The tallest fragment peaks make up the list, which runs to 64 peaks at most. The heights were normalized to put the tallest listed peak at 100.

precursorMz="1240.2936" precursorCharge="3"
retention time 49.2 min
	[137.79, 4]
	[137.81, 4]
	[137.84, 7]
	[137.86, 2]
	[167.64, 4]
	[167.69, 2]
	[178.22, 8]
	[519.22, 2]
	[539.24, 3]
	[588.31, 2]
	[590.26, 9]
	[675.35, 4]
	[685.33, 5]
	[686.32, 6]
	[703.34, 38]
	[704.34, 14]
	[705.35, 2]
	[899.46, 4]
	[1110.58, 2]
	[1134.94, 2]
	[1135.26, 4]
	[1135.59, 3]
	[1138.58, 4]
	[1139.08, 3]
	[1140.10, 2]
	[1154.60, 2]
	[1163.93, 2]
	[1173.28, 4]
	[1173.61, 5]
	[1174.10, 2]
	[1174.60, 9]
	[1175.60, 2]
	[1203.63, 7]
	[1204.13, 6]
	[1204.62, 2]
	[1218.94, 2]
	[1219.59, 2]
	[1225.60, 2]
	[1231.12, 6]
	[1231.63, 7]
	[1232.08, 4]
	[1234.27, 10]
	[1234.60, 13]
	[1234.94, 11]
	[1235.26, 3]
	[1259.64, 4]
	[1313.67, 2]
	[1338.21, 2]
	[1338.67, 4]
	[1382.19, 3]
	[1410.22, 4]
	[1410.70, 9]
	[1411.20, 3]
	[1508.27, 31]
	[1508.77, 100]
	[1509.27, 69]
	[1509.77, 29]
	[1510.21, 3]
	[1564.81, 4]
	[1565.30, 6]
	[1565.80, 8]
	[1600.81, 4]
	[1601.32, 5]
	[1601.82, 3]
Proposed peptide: GADFQALPVGSSAAVAPLGLQ(+0.98)LM(+15.99)C(+57.02)TAPPGAVQGHWAR
Match confidence: 0.70
Alternatives: GADFQALPVGSSAAVAPLGLQLM(+15.99)C(+57.02)TAPPGAVQGHWAR picked at isotope +1 0.05; other 0.25
Precursor neutral mass: 3717.859 Da
Peak labels (best match): 1508.77 -> y(30)++; 703.34 -> b(7); 704.34 -> b(7) isotope; 1234.60 -> p-H2O+++; 590.26 -> b(6); 1174.60 -> y(22)++; 1410.70 -> y(28)++; 1565.30 -> y(31)++; 1173.61 -> a(13); 685.33 -> b(7)-H2O; 1338.67 -> y(26)++; 1600.81 -> y(32)++; 1259.64 -> y(24)++; 675.35 -> a(7); 899.46 -> b(9); 1139.08 -> y(21)++; 1382.19 -> y(27)++; 519.22 -> b(5)

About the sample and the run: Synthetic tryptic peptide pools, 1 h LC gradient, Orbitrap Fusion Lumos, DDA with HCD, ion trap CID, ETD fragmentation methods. Sample conditions: run type: standard; material: synthetic tryptic peptide pool. Fragmentation was done with HCD. Low-resolution MS/MS; allow 0.5 m/z on fragment masses. The peptides are synthetic standards.